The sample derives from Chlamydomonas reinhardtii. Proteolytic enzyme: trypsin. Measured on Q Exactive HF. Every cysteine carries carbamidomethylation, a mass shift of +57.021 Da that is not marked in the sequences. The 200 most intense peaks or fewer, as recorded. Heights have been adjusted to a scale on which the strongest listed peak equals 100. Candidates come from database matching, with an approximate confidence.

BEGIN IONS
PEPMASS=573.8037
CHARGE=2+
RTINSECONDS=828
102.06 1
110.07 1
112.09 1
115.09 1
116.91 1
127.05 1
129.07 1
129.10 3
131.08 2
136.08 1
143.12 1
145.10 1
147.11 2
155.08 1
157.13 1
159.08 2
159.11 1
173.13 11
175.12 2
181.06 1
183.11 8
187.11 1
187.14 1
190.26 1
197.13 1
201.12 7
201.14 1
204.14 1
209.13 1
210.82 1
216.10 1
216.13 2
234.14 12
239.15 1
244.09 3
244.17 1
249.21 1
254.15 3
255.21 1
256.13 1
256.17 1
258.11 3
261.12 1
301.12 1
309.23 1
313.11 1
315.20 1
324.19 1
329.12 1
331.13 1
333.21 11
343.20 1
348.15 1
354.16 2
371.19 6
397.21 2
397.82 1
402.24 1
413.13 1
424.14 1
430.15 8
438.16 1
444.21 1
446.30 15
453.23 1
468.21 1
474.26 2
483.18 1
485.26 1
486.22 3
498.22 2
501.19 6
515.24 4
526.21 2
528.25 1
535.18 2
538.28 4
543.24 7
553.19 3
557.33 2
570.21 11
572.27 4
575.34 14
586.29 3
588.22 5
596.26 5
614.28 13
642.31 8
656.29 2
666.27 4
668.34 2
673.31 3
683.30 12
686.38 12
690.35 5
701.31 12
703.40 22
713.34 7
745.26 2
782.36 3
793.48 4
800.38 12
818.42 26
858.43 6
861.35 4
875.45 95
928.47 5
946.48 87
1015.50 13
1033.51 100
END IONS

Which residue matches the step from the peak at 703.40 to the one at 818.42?
Subtraction gives 115.02, which matches the residue mass of aspartate (D) (115.03).

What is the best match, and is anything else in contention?
#1 LSAGDQELVSK	99%

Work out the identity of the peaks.
147.11 (y_1); 234.14 (y_2); 333.21 (y_3); 446.30 (y_4); 703.40 (y_6); 818.42 (y_7); 875.45 (y_8); 946.48 (y_9); 1033.51 (y_10); 201.12 (b_2); 444.21 (b_5); 701.31 (b_7); 129.10 (y_1-H2O); 216.13 (y_2-H2O); 315.20 (y_3-H2O); 557.33 (y_5-H2O); 686.38 (y_6-NH3); 928.47 (y_9-H2O); 1015.50 (y_10-H2O); 183.11 (b_2-H2O); 254.15 (b_3-H2O); 683.30 (b_7-H2O); 173.13 (a_2); 244.17 (a_3); 673.31 (a_7); 129.07 (internal AG); 131.08 (internal SA-CO); 159.08 (internal SA); 159.11 (internal VS-CO); 187.11 (internal VS); 216.10 (internal SAG); 244.09 (internal DQ); 258.11 (internal QE); 301.12 (internal GDQ); 331.13 (internal SAGD); 371.19 (internal QEL); 430.15 (internal GDQE); 486.22 (internal DQEL); 102.06 (imm(E))

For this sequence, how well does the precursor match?
Since the calculated m/z is 573.8037, the error works out to 0.0 ppm.

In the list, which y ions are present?
y1, y2, y3, y4, y6, y7, y8, y9 and y10.

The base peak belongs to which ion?
m/z 1033.51 is labelled y_10, which refers to the last 10 residues (SAGDQELVSK), charge 1+.

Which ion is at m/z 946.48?
The identity of the m/z 946.48 peak is y_9: the last 9 residues (AGDQELVSK), charge 1+.